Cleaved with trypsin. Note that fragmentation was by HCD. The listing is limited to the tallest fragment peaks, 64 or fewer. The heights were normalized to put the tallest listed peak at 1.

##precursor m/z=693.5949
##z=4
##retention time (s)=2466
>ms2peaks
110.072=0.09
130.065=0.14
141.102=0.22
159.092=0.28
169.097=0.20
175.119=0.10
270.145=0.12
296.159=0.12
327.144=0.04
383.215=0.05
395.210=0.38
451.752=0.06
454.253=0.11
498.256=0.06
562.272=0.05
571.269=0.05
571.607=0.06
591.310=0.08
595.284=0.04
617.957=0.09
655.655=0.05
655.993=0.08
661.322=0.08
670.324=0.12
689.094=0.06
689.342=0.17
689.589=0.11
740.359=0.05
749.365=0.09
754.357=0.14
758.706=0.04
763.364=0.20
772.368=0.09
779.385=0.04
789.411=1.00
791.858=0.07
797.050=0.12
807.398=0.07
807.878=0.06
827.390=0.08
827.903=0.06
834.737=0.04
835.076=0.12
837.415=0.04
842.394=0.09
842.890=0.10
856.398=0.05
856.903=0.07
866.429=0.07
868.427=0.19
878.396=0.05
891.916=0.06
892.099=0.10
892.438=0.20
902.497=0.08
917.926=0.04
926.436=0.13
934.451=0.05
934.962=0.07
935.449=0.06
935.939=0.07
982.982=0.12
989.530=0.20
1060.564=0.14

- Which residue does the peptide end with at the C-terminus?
  Arginine [R].

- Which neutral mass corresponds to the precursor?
  First m/z − 1.00728, then × 4: 2770.350 Da.

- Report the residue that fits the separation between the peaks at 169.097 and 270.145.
  A residue mass of 101.048, that of threonine (T), matches the observed gap of 101.048.

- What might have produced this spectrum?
  1. PATLDTAHPHGGPSWWASLPTHAAHR, very strong, 99%

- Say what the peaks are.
  110.072 [Imm-H], 141.102 [a2], 159.092 [Imm-W], 169.097 [b2], 175.119 [y1], 270.145 [b3], 296.159 [y5 2+], 383.215 [y3], 395.210 [y7 2+], 451.752 [y8 2+], 454.253 [y4], 498.256 [b5], 571.269 [b16 3+], 571.607 [b16 3+ isotope], 591.310 [y5], 655.655 [y18 3+], 655.993 [y18 3+ isotope], 661.322 [b14-H2O 2+], 670.324 [b14 2+], 689.094 [p-H2O 4+], 689.342 [p-NH3 4+], 689.589 [p-NH3 4+ isotope], 754.357 [b15-H2O 2+], 758.706 [y21 3+], 763.364 [b15 2+], 789.411 [y7], 797.050 [b23 3+], 807.398 [b8], 834.737 [y23 3+], 835.076 [y23 3+ isotope], 837.415 [y15 2+], 856.398 [b16 2+], 856.903 [b16 2+ isotope], 866.429 [b25 3+], 868.427 [y24 3+], 891.916 [b17 2+], 892.099 [y25 3+], 892.438 [y25 3+ isotope], 902.497 [y8], 926.436 [b18-H2O 2+], 934.451 [y17 2+], 935.449 [b18 2+], 982.982 [y18 2+], 989.530 [y9], 1060.564 [y10]

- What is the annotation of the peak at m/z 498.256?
  The peak at m/z 498.256 comes from b5, that is, the first 5 residues (PATLD), charge 1+.

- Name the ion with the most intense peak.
  Ion: y7. m/z: 789.411. Corresponds to the last 7 residues (PTHAAHR), charge 1+.